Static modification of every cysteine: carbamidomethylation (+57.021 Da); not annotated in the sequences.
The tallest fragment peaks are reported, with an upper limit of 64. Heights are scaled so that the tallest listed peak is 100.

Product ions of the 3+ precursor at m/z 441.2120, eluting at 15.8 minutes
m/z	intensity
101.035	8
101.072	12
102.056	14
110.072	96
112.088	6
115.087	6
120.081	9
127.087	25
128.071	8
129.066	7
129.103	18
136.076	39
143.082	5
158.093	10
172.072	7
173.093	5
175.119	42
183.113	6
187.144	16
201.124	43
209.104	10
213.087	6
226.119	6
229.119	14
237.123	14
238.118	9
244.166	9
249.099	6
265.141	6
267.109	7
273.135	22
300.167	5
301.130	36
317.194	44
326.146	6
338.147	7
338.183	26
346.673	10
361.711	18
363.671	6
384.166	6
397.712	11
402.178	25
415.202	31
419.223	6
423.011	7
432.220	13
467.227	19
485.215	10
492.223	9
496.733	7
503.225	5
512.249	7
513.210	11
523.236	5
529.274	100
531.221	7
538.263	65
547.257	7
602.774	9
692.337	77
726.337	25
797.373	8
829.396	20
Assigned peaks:
ion	m/z
y1 +R	175.119
y3 +AA	317.194
y4 +D	432.220
y5 +P	529.274
y5++	265.141
y6 +Y	692.337
y6++	346.673
y7 +H	829.396
y7++	415.202
y8++ +Y	496.733
y9++ +T	547.257
b2 +VE	229.119
b8++	503.225
y1-NH3	158.093
y3-NH3	300.167
y5-NH3	512.249
y10-H2O++	602.774
a2	201.124
internal AA-CO	115.087
internal AA	143.082
internal PD	213.087
internal YH-CO	273.135
internal YH	301.130
internal TYH-H2O	384.166
internal TYH	402.178
internal HYPD	513.210
internal ETYH	531.221
immonium E	102.056
immonium H	110.072
immonium R-NH3	112.088
immonium Y	136.076
Candidates:
- VETYHYPDAAR - near certain, 99%
PTMs: none; Theoretical neutral mass: 1320.6099 Da; Mass error: +3.3 ppm; Cleavages seen: 8 of 10; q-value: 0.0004; From protein: Putative Carboxymethylenebutenolidase (NITINOP_2104, A0A0S4KXC4); Neutral mass: 1320.614 Da

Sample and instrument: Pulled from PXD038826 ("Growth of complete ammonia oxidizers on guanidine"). This sample is of Candidatus Nitrospira inopinata origin. The sample was digested using trypsin. The instrument in this experiment was Q Exactive HF; ions were fragmented by HCD.